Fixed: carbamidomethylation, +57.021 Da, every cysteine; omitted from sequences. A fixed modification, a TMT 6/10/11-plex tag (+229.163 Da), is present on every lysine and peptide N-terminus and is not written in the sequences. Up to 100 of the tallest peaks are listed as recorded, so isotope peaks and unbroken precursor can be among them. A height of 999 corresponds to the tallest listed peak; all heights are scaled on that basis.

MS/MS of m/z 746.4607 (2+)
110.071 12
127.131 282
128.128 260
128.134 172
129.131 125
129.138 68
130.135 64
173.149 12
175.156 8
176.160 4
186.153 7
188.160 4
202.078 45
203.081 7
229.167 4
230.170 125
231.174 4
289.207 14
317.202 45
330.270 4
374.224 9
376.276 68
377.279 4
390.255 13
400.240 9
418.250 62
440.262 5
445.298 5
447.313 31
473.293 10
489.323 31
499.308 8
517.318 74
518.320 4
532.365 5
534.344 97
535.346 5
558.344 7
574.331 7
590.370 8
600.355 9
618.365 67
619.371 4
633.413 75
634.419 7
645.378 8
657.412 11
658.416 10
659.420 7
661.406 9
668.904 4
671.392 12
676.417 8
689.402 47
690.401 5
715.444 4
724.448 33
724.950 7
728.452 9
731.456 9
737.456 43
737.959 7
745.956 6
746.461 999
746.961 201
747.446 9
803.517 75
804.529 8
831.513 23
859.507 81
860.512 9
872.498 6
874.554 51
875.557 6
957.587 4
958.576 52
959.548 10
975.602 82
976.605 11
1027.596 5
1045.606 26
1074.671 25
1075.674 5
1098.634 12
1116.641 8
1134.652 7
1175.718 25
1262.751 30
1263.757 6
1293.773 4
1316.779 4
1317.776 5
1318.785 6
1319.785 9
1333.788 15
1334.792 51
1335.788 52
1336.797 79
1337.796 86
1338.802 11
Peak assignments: y1 +K 376.28, y2 +A 447.31, y3 +S 534.34, y4 +V 633.41, y6 +GI 803.52, y7 +A 874.55, y8 +T 975.60, y9 +V 1074.67, y10 +T 1175.72, b1 +S 317.20, b2 +T 418.25, b3 +V 517.32, b4 +T 618.37, b5 +A 689.40, b7 +GI 859.51, b8 +V 958.58, b9 +S 1045.61, b10 +A 1116.64, y8-H2O 957.59, b2-H2O 400.24, b3-H2O 499.31, b4-H2O 600.36, b5-H2O 671.39, b9-H2O 1027.60, b10-H2O 1098.63, a1 289.21, a2 390.26, a3 489.32, a4 590.37, a5 661.41, a7 831.51, prec-H2O 2+ 737.46, prec 2+ 746.46, intact tag 230.17, reporter ion 127.13, reporter ion 128.13, reporter ion 128.13, reporter ion 129.13, reporter ion 129.14, reporter ion 130.14, intact tag 13C 231.17, y1 13C 377.28, b3 13C 518.32, y3 13C 535.35, b4 13C 619.37, y4 13C 634.42, b5 13C 690.40, prec-H2O 2+ 13C 737.96, prec 2+ 13C 746.96, b7 13C 860.51, y7 13C 875.56, y8 13C 976.61, y9 13C 1075.67
Top candidate: STVTAGIVSAK
Certainty: confident, 99%
Calculated monoisotopic mass: 1490.9074 Da | Precursor mass error: -0.4 ppm | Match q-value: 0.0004 | Stretches of unproven order: G6-I7

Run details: Sampled organism(s): Chryseobacterium sp. P567. The proteins had been digested by trypsin. Setup: Orbitrap Exploris 480, HCD.